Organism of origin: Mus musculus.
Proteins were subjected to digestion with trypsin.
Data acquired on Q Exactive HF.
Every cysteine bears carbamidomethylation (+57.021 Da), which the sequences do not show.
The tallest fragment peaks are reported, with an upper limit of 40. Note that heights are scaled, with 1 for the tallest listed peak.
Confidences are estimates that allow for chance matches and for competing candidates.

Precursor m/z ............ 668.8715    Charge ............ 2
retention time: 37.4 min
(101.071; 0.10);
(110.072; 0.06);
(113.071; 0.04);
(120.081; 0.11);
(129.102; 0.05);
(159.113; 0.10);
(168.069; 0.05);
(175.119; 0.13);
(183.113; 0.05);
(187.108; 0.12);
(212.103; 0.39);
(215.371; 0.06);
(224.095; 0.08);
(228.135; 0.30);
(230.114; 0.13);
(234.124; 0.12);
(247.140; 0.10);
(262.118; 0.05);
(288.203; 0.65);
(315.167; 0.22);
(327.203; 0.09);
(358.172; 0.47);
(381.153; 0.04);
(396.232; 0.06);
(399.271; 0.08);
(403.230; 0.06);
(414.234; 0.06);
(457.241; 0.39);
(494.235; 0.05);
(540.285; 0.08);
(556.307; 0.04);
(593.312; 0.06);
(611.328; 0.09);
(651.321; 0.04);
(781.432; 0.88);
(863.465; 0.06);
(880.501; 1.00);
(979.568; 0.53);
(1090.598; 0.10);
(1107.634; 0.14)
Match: [Carbamyl]-SVQVVLGAHDLR
Reliability: good
Modified residues: carbamylation on the N-terminus | Calculated monoisotopic mass: 1335.7259 Da | Error: +1.9 ppm | Intensity explained: 80%
Identified fragments:
101.07 → imm Q
110.07 → imm H
175.12 → y1
212.10 → b2-H2O
228.14 → internal VQ
230.11 → b2
288.20 → y2
327.20 → internal VQV
358.17 → b3
381.15 → internal GAHD
403.23 → y3
457.24 → b4
540.29 → y4
556.31 → b5
593.31 → y5-H2O
611.33 → y5
651.32 → y6-NH3
781.43 → y7
880.50 → y8
979.57 → y9
1090.60 → y10-NH3
1107.63 → y10